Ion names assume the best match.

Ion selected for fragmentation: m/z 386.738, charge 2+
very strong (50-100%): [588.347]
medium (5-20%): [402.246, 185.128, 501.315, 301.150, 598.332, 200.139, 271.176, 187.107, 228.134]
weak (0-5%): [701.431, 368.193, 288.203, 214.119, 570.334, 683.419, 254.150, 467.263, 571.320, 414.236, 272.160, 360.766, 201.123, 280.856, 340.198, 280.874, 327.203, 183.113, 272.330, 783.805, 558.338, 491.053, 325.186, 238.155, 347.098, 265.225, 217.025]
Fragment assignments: 288.203 = y2, 402.246 = y3, 501.315 = y4, 588.347 = y5, 701.431 = y6, 185.128 = b2, 272.160 = b3, 271.176 = y2-NH3, 570.334 = y5-H2O, 571.320 = y5-NH3, 683.419 = y6-H2O, 254.150 = b3-H2O, 467.263 = b5-H2O, 183.113 = int. LS-H2O, 187.107 = int. SV, 200.139 = int. NL-CO, 201.123 = int. LS, 214.119 = int. VN, 228.134 = int. NL, 301.150 = int. SVN, 327.203 = int. VNL, 414.236 = int. LSVN
Likeliest peptide: ALSVNLR
Assignment confidence: 0.99
Bond coverage: 5 of 6; Source protein: Large ribosomal subunit protein bL25 (rplY, Q8KCQ1); Order not fixed by the main ion series: L6-R7

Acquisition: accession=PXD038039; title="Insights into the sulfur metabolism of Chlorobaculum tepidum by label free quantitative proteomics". The sample was prepared from Chlorobaculum tepidum TLS. The sample: material: whole cell lysate; time: 20 hours post incubation. The proteins were cleaved with trypsin. Spectra were acquired by HCD fragmentation.